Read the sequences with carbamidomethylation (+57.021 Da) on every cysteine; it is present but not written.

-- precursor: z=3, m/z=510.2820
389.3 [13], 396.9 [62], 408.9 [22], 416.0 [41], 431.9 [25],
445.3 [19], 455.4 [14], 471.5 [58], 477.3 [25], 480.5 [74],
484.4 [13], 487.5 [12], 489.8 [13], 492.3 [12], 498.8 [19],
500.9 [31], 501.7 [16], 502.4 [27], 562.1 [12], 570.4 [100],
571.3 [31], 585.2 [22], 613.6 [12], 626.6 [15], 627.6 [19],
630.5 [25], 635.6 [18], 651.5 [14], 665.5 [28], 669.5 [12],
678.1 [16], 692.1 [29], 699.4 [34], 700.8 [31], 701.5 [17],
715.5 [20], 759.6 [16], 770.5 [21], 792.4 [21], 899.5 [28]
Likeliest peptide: RQGLDEAEKILEK (99%)
Chemical formula: C65H113N19O23
Share of listed intensity explained: 53%
Bond coverage: 10 of 12
Neutral mass: 1527.824 Da
Residues the ladder does not order: R1-G3
Assignments: 389.3 is y3, 396.9 is y10^3, 416.0 is y7^2, 455.4 is b4, 480.5 is y8^2, 484.4 is y4-18, 502.4 is y4, 570.4 is b5, 571.3 is b5+i, 627.6 is b11^2, 630.5 is y5, 692.1 is b12^2, 699.4 is b6, 759.6 is y6, 770.5 is b7, 899.5 is b8

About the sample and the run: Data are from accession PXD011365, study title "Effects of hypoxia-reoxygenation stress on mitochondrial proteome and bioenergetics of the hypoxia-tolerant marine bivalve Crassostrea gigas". Source species: Magallana gigas. The sample: material: gill mitochondria; extract: phosphoprotein-enriched mitochondrial proteins. The peptides come from proteins digested with trypsin. Fragment tolerance: 0.5 m/z.